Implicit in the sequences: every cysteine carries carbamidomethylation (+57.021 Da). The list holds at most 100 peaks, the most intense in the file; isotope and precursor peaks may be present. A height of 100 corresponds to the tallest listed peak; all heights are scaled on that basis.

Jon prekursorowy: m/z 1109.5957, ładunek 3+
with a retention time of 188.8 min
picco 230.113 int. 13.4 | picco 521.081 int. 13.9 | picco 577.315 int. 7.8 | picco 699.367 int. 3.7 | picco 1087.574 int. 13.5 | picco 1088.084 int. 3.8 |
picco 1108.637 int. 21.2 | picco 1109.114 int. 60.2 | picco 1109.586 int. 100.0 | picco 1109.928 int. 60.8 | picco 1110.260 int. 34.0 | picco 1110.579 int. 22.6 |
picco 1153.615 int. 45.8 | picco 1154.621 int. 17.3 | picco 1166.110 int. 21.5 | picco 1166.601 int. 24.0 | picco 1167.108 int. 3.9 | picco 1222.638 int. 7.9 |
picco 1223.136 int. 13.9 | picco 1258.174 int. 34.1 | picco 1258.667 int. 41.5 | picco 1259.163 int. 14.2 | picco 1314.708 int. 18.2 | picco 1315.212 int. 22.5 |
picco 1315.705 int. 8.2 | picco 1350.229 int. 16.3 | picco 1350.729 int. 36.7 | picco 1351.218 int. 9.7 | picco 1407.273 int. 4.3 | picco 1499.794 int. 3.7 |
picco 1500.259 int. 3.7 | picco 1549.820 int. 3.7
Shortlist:
1. TQVDALAIAIGTSHGAYKFTKPPTGDVLAIDR - 0.90
Modifications: none; Chemical formula: C149H240N40O46; Theoretical neutral mass: 3325.7670 Da; Mass error: -0.5 ppm; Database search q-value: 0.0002; Protein match: Fructose-1,6-bisphosphate aldolase (fba, Q88D67); Protein positions: 185-216; Order taken from the database: T1-Q2, D4-L6, G11-K21, P22-R32
Annotation: 230.113 b2, 577.315 y11^2+, 699.367 b7, 1087.574 b21^2+, 1088.084 b21^2+ 13C, 1153.615 y11, 1154.621 y11 13C, 1166.110 y22^2+, 1222.638 y23^2+, 1223.136 y23^2+ 13C, 1258.174 y24^2+, 1258.667 y24^2+ 13C, 1259.163 y24^2+ 13C2, 1314.708 y25^2+, 1315.212 y25^2+ 13C, 1315.705 y25^2+ 13C2, 1350.229 y26^2+, 1350.729 y26^2+ 13C, 1499.794 y29^2+

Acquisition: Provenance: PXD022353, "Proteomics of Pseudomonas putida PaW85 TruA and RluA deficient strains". Sample origin: Pseudomonas putida KT2440. The sample: strain: PaW85 (KT2440 isogenic); material: whole cells; genotype: rluA deletion; medium: M9 glucose + casamino acids; time: mid-log phase. The protein sample was treated with trypsin for digestion. The instrument in this experiment was LTQ Orbitrap XL.